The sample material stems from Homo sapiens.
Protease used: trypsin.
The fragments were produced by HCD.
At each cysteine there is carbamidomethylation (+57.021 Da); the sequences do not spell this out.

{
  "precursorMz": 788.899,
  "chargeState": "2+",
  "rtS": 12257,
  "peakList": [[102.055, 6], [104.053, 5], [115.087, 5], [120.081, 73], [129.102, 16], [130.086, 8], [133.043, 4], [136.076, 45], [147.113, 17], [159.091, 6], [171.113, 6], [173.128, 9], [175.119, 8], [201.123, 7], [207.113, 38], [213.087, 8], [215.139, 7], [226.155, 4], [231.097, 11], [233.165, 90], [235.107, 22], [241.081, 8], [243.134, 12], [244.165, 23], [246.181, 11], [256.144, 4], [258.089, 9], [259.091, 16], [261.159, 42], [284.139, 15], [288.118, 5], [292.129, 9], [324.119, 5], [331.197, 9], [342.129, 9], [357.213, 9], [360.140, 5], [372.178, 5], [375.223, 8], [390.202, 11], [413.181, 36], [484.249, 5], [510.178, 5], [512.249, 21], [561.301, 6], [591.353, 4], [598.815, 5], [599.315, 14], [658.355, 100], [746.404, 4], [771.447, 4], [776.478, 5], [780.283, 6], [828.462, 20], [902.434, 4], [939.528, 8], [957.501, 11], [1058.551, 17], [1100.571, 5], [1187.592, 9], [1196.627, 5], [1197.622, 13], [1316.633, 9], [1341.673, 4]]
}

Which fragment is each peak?
147.113 -> y1 +K; 246.181 -> y2 +V; 375.223 -> y3 +E; 561.301 -> y4 +W; 658.355 -> y5 +P; 828.462 -> y7 +GI; 957.501 -> y8 +E; 1058.551 -> y9 +T; 1187.592 -> y10 +E; 1316.633 -> y11 +E; 261.159 -> b2 +FL; 390.202 -> b3 +E; 129.102 -> y1-H2O; 130.086 -> y1-NH3; 357.213 -> y3-H2O; 233.165 -> a2; 171.113 -> internal-GI; 213.087 -> internal-ET-H2O; 215.139 -> internal-LE-CO; 231.097 -> internal-ET; 241.081 -> internal-EE-H2O; 243.134 -> internal-LE; 256.144 -> internal-PW-CO; 259.091 -> internal-EE; 284.139 -> internal-PW; 288.118 -> internal-TEG; 342.129 -> internal-EET-H2O; 360.140 -> internal-EET; 372.178 -> internal-LEE; 413.181 -> internal-PWE; 512.249 -> internal-PWEV; 102.055 -> imm E; 120.081 -> imm F; 159.091 -> imm W

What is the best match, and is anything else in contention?
FLEETEGIPWEVK, probability 0.99

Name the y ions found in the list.
y1, y2, y3, y4, y5, y7, y8, y9, y10 and y11.

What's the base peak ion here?
mz=658.355; ion=y5; description=the last 5 residues (PWEVK), charge 1+